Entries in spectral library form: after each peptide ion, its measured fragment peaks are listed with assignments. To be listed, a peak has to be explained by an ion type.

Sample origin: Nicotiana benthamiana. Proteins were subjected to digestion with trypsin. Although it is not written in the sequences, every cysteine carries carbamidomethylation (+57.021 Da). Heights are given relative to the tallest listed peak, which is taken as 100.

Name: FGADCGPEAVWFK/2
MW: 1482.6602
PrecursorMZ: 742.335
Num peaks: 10
391.164 12 b4+
480.261 13 y3+
579.329 34 y4+
604.763 14 y10++
668.802 33 y12++
876.463 55 y7+
933.493 48 y8+
1004.428 16 b10+
1093.509 28 y9+
1483.672 100 prec+
Posterior probability: 0.99

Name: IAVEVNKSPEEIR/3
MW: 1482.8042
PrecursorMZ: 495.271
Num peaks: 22
284.198 5 b3+
288.205 7 y2+
300.155 7 internal AVE
342.216 13 internal VNK
417.243 4 y3+
486.767 11 y8++
489.601 6 prec-NH3+++
536.294 26 y9++
591.812 23 y10-H2O++
600.812 23 y10++
626.317 4 y5-NH3+
643.337 46 y5+
677.351 6 y12-NH3++
685.868 72 y12++
730.374 55 y6+
858.476 3 y7+
972.520 7 y8+
973.521 8 y8+ iso1
1071.568 5 y9+
1200.620 3 y10+
1299.694 100 y11+
1483.815 55 prec+
Posterior probability: 0.99